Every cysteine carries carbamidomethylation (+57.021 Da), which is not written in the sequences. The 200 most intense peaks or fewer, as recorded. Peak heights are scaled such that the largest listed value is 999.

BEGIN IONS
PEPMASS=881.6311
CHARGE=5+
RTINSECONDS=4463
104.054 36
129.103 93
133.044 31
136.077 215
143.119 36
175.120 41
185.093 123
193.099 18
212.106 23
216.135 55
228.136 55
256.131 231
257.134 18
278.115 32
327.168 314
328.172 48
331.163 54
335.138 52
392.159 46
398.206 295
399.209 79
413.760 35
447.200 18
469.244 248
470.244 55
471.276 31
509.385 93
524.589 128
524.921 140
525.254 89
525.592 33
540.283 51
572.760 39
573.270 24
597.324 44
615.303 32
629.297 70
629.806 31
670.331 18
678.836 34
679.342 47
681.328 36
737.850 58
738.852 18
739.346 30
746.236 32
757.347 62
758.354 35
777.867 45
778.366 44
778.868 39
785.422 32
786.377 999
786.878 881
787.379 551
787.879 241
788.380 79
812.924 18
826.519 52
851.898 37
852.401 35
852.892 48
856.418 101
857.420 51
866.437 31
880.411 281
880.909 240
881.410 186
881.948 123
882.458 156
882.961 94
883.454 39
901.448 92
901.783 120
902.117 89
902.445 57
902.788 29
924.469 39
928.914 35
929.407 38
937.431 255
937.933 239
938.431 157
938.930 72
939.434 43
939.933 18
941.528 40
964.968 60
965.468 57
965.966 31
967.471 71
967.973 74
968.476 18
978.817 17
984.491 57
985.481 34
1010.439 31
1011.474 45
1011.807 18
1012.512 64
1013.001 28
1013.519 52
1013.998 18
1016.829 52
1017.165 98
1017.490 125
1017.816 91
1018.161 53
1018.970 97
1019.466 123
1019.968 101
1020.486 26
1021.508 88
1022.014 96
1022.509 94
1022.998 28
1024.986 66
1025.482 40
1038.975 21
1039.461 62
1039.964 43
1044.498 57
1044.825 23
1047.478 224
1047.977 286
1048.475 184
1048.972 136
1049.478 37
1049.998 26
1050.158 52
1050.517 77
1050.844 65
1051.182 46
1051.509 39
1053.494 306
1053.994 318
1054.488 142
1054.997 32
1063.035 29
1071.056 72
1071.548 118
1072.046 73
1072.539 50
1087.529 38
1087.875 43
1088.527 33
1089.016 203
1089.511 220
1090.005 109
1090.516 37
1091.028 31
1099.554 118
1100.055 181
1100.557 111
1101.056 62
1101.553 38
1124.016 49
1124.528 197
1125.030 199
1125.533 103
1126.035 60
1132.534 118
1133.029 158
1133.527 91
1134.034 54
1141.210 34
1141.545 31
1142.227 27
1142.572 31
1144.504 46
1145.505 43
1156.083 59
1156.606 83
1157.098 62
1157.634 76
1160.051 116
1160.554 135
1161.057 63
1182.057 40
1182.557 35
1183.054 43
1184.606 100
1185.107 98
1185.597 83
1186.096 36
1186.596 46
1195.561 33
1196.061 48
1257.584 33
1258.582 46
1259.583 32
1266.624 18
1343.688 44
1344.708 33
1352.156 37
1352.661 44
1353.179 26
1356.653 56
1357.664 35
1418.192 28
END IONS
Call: SKDPNSQVGACIVNSENKIVGIGYNGMPNGCSDDVLPWRR [high]
Formula: C185H295N57O62S3
Matched intensity: 57%
Bonds covered: 23 of 39
Protein's organism: Homo sapiens
Observed mass: 4403.119 Da
Matched peaks:
- 175.120: y1 +R
- 826.519: y6
- 413.760: y6²⁺
- 941.528: y7 +D
- 471.276: y7²⁺
- 737.850: y12²⁺
- 786.377: y13²⁺ +P
- 524.589: y13³⁺
- 851.898: y14²⁺ +M
- 937.431: y16²⁺ +NG
- 1018.970: y17²⁺ +Y
- 1047.478: y18²⁺ +G
- 1132.534: y20²⁺ +GI
- 1182.057: y21²⁺ +V
- 978.817: y26³⁺
- 1016.829: y27³⁺ +N
- 1087.529: y29³⁺ +IV
- 216.135: b2 +SK
- 331.163: b3 +D
- 629.297: b6 +PNS
- 757.347: b7 +Q
- 856.418: b8 +V
- 984.491: b10 +GA
- 1144.504: b11 +C
- 572.760: b11²⁺
- 1257.584: b12 +I
- 1356.653: b13 +V
- 678.836: b13²⁺
- 964.968: b18²⁺
- 1021.508: b19²⁺ +I
- 681.328: b19³⁺
- 1071.056: b20²⁺ +V
- 1099.554: b21²⁺ +G
- 1156.083: b22²⁺ +I
- 1184.606: b23²⁺ +G
- 901.448: b26³⁺ +YNG
- 597.324: y4-NH3
- 777.867: y13-NH3²⁺
- 928.914: y16-NH3²⁺
- 1010.439: y17-NH3²⁺
- 1038.975: y18-NH3²⁺
- 1124.016: y20-NH3²⁺
- 739.346: b7-H2O
- 967.471: b10-NH3
- 670.331: b13-NH3²⁺
- 1012.512: b19-H2O²⁺
- 1013.001: b19-NH3²⁺
- 212.106: int. PN
- 228.136: int. QV
- 278.115: int. YN
- 335.138: int. GYN
- 392.159: int. GYNG
- 104.054: imm(M)
- 133.044: imm(C(cam))
- 136.077: imm(Y)
- 524.921: y13³⁺ iso1
- 525.254: y13³⁺ iso2
- 525.592: y13³⁺ iso3
- 679.342: b13²⁺ iso1
- 758.354: b7 iso1
- 778.366: y13-NH3²⁺ iso1
- 778.868: y13-NH3²⁺ iso2
- 786.878: y13²⁺ iso1
- 787.379: y13²⁺ iso2
- 787.879: y13²⁺ iso3
- 852.401: y14²⁺ iso1
- 857.420: b8 iso1
- 901.783: b26³⁺ iso1
- 902.117: b26³⁺ iso2
- 902.445: b26³⁺ iso3
- 929.407: y16-NH3²⁺ iso1
- 937.933: y16²⁺ iso1
- 938.431: y16²⁺ iso2
- 938.930: y16²⁺ iso3
- 965.468: b18²⁺ iso1
- 965.966: b18²⁺ iso2
- 968.476: b10-NH3 iso1
- 1017.165: y27³⁺ iso1
- 1017.490: y27³⁺ iso2
- 1017.816: y27³⁺ iso3
- 1019.466: y17²⁺ iso1
- 1019.968: y17²⁺ iso2
- 1022.014: b19²⁺ iso1
- 1022.509: b19²⁺ iso2
- 1047.977: y18²⁺ iso1
- 1048.475: y18²⁺ iso2
- 1048.972: y18²⁺ iso3
- 1071.548: b20²⁺ iso1
- 1072.046: b20²⁺ iso2
- 1072.539: b20²⁺ iso3
- 1100.055: b21²⁺ iso1
- 1100.557: b21²⁺ iso2
- 1101.056: b21²⁺ iso3
- 1133.029: y20²⁺ iso1
- 1133.527: y20²⁺ iso2
- 1134.034: y20²⁺ iso3
- 1145.505: b11 iso1
- 1182.557: y21²⁺ iso1
- 1183.054: y21²⁺ iso2
- 1185.107: b23²⁺ iso1
- 1258.582: b12 iso1
- 1259.583: b12 iso2
- 1357.664: b13 iso1

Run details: The sample originates from Homo sapiens. Sample conditions: extract: whole proteome; method: triplex SILAC (light/medium/heavy), basic reversed-phase fractionation, Q Exactive; silac mix: light DMSO, medium lenalidomide 1 uM, heavy lenalidomide 10 uM; fraction: 17. Proteins were cut into peptides with trypsin. Acquired with HCD fragmentation.